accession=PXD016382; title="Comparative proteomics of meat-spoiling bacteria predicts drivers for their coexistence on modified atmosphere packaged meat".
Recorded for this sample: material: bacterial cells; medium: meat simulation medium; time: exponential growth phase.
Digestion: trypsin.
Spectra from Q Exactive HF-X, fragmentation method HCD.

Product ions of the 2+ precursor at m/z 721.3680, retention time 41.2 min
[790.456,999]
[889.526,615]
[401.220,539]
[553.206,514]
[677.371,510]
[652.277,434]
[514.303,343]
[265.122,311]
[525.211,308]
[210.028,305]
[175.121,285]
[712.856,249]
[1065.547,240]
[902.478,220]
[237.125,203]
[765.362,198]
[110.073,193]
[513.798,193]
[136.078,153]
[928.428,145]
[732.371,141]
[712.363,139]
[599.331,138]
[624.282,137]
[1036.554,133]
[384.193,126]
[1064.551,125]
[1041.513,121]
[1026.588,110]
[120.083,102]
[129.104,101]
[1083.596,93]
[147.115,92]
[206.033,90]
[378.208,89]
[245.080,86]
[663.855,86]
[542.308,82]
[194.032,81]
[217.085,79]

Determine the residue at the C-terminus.
R (arginine).

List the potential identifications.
{"DENGHVIYLPER": "firm, 99%"}

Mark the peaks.
110.073 -> immonium H, 136.078 -> immonium Y, 175.121 -> y1, 217.085 -> a2, 245.080 -> b2, 384.193 -> y3-NH3, 401.220 -> y3, 513.798 -> y8(2+), 514.303 -> y4, 525.211 -> a5, 542.308 -> y9(2+), 553.206 -> b5, 599.331 -> y10(2+), 624.282 -> a6, 652.277 -> b6, 663.855 -> y11(2+), 677.371 -> y5, 712.363 -> p-H2O(2+), 712.856 -> p-NH3(2+), 765.362 -> b7, 790.456 -> y6, 889.526 -> y7, 928.428 -> b8, 1026.588 -> y8, 1041.513 -> b9

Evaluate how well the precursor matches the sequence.
Using the theoretical m/z of 721.3571, one obtains an error of +15.0 ppm.